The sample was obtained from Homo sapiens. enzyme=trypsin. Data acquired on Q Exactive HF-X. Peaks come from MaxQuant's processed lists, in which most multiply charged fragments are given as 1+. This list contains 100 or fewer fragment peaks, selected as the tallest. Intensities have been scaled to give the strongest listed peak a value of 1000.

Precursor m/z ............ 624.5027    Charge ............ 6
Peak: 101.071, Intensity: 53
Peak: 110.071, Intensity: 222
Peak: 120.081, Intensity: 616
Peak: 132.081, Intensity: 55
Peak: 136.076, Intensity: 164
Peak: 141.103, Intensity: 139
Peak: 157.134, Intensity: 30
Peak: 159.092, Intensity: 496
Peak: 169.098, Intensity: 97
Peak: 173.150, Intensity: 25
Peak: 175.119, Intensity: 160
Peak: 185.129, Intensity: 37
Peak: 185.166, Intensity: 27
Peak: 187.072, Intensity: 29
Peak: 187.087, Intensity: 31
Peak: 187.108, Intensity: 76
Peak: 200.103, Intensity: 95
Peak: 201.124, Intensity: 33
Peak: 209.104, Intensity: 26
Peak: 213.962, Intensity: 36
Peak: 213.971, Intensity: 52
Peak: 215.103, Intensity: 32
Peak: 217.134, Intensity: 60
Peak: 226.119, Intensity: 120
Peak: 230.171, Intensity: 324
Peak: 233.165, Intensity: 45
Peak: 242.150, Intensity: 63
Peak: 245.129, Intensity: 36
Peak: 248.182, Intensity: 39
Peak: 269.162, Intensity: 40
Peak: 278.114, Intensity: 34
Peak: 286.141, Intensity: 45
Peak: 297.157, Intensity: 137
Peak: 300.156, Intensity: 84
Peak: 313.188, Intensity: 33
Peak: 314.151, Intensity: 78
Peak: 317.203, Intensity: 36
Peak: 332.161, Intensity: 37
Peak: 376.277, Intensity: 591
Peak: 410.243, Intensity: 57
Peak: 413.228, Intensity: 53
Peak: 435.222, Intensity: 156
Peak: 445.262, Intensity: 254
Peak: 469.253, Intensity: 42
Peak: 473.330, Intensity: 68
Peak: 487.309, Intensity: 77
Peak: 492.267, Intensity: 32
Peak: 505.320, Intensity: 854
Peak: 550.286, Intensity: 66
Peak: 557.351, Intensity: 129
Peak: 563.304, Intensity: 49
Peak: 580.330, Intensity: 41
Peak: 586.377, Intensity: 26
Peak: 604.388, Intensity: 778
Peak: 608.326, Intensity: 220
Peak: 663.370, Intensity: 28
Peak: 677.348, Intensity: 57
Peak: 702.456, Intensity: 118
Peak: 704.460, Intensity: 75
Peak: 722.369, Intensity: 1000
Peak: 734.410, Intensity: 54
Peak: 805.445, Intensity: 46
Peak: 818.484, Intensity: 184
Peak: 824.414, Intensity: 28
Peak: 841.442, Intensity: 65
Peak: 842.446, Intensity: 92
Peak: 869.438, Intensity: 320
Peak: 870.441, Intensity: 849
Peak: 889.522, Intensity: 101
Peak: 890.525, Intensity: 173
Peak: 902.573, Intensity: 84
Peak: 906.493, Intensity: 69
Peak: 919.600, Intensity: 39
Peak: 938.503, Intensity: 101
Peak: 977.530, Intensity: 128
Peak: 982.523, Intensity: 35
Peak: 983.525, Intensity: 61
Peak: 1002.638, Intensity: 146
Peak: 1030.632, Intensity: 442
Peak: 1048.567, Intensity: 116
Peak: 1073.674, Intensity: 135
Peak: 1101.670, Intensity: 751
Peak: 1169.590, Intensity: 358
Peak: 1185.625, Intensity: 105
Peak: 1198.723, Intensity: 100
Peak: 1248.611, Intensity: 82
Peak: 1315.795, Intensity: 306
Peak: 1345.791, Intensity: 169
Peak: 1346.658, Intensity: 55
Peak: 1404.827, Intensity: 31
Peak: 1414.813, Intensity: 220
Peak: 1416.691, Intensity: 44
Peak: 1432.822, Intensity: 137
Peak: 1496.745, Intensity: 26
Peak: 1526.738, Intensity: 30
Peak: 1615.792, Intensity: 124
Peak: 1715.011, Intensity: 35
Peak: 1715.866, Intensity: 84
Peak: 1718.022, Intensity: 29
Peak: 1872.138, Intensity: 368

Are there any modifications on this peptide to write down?
Yes, record a TMT 6/10/11-plex tag on the N-terminus, a TMT 6/10/11-plex tag on K1 and carbamidomethylation on C20.

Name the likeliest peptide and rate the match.
#1 (tmt)-K(tmt)DLSQAPFSWPAGALVAQAC(cam)HAATAALHTHR (confidence 99%)

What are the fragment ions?
101.071  imm(Q)
110.071  imm(H)
120.081  imm(F)
159.092  imm(W)
175.119  y1
200.103  int. AGA
226.119  int. PAG
230.171  cleaved tag
242.150  int. GAL
297.157  int. QAP
313.188  int. AGAL
314.151  int. PFS-H2O
332.161  int. PFS
410.243  int. PAGAL
413.228  y3
550.286  y4
663.370  y5
702.456  b2
734.410  y6
805.445  y7
902.573  b4
906.493  y8
977.530  y9
1002.638  a5
1030.632  b5
1048.567  y10
1073.674  a6
1101.670  b6
1185.625  y11
1198.723  b7
1345.791  b8
1404.827  a9
1414.813  b9-H2O
1416.691  y13
1432.822  b9
1526.738  y14-H2O
1615.792  y15